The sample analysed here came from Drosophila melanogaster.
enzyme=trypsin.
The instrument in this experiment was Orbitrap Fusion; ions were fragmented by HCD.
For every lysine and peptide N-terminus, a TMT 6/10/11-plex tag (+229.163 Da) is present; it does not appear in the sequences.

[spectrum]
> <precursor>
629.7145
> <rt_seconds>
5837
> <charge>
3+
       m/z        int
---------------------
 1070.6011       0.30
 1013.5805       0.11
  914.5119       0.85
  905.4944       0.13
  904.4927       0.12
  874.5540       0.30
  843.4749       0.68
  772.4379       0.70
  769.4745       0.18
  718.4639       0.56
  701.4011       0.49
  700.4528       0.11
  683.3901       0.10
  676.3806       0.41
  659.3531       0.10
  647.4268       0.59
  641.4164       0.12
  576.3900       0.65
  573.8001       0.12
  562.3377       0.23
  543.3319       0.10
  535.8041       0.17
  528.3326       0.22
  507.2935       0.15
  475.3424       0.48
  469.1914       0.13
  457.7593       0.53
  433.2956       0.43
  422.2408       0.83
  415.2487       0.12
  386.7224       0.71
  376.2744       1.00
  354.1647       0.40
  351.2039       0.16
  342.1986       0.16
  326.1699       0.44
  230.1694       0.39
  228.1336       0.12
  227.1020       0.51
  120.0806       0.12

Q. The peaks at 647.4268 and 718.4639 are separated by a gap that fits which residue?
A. Measured gap 71.0371 versus residue mass 71.0371: a match to alanine (A).

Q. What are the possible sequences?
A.
#1 LAESAAAAVGVAATVK, 0.99

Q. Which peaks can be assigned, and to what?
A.
mz,ion
228.1336,int(AVG)
230.1694,cleaved tag
376.2744,y1
475.3424,y2
543.3319,b3
576.3900,y3
647.4268,y4
683.3901,b5-H2O
700.4528,y5-H2O
701.4011,b5
718.4639,y5
772.4379,b6
843.4749,b7
874.5540,y7
914.5119,b8
1013.5805,b9
1070.6011,b10

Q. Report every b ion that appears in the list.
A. b3, b5, b6, b7, b8, b9 and b10.

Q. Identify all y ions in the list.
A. y1, y2, y3, y4, y5 and y7.

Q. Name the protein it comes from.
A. Proton channel OtopLc (OtopLc, B7Z0W9), residues 604 to 619.

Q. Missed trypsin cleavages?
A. Zero.